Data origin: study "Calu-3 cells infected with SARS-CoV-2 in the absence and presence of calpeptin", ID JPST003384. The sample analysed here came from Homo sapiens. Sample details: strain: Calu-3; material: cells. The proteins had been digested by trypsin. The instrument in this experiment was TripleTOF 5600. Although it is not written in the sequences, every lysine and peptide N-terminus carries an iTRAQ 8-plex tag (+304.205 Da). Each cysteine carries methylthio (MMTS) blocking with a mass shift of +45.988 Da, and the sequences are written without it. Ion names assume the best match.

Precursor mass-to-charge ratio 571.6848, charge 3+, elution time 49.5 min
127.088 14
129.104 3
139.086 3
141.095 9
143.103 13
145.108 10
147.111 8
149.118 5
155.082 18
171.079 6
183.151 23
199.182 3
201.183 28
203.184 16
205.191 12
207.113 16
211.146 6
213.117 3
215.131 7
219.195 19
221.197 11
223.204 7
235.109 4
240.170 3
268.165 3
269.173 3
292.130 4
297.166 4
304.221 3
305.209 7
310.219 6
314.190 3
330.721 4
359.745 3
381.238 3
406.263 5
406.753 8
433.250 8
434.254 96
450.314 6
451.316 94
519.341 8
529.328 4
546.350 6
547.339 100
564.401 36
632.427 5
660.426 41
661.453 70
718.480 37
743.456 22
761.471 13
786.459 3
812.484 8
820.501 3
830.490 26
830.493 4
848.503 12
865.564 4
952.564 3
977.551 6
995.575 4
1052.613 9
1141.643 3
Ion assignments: 451.316 y1, 564.401 y2, 661.453 y3, 718.480 y4, 359.745 y4++, 952.564 y6, 434.254 b1, 547.339 b2, 660.426 b3, 761.471 b4, 848.503 b5, 995.575 b6, 1052.613 b7, 529.328 b2-H2O, 743.456 b4-H2O, 830.493 b5-H2O, 977.551 b6-H2O, 406.263 a1, 519.341 a2, 632.427 a3, 155.082 internal-GP, 183.151 internal-PL-CO, 207.113 internal-SF-CO, 211.146 internal-PL, 235.109 internal-SF, 268.165 internal-GPL, 292.130 internal-SFG
Proposed peptide: ELLTSFGPLK
Chance of being right: 99%
Molecular formula: C66[13C]14H133N17[15N]2O21
Calculated monoisotopic mass: 1712.0334 Da
Precursor error: -0.5 ppm
Matched intensity: 69%
Organism: Homo sapiens
Measured neutral mass: 1712.033 Da
Order not shown by the fragments: none